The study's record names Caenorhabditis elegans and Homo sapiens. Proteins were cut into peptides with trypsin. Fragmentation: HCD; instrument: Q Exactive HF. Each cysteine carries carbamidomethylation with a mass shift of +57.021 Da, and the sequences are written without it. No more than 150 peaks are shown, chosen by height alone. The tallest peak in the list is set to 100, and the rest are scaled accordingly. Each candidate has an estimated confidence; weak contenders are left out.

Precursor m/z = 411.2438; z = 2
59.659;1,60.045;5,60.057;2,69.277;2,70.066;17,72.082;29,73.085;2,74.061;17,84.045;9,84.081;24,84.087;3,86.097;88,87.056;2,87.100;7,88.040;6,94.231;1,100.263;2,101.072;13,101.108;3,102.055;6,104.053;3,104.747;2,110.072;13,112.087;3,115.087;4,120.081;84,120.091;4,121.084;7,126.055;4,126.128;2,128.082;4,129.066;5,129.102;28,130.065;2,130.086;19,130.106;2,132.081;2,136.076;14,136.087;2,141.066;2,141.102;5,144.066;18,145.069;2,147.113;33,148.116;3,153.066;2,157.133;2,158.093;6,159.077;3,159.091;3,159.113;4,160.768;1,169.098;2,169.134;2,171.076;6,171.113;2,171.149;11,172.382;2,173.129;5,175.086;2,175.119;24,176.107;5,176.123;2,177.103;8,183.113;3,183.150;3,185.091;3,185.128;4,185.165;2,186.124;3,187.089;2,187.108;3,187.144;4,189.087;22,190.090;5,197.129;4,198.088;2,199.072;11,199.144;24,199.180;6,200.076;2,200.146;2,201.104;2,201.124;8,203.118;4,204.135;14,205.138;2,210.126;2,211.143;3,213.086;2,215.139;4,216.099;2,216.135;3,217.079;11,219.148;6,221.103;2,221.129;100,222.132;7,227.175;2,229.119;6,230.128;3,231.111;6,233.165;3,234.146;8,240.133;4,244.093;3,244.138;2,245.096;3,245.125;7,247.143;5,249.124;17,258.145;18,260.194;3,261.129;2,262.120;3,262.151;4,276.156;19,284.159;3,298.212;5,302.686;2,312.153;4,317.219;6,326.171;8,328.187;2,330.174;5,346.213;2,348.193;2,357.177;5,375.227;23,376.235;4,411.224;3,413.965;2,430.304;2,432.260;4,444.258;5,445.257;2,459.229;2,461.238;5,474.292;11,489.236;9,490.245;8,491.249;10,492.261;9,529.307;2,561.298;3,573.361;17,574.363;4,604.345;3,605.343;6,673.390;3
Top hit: TFVVVEK (prob. 99%)
Precursor mass error: +4.4 ppm
Share of listed intensity explained: 42%
Species: Caenorhabditis elegans
Assigned peaks: 221.13: a2 | 120.08: imm F | 147.11: y1 | 72.08: imm V | 129.10: y1-H2O | 84.08: imm K-NH3 | 375.23: y3 | 276.16: y2 | 130.09: y1-NH3 | 258.15: y2-H2O | 573.36: y5 | 249.12: b2 | 74.06: a1 | 474.29: y4 | 84.05: imm E-H2O | 222.13: a2+i | 121.08: imm F+i | 102.06: imm E | 231.11: b2-H2O | 298.21: internal VVV | 574.36: y5+i | 101.11: imm K | 148.12: y1+i | 348.19: b3 | 328.19: internal VVE | 346.21: internal FVV | 130.11: y1-H2O+i | 73.09: imm V+i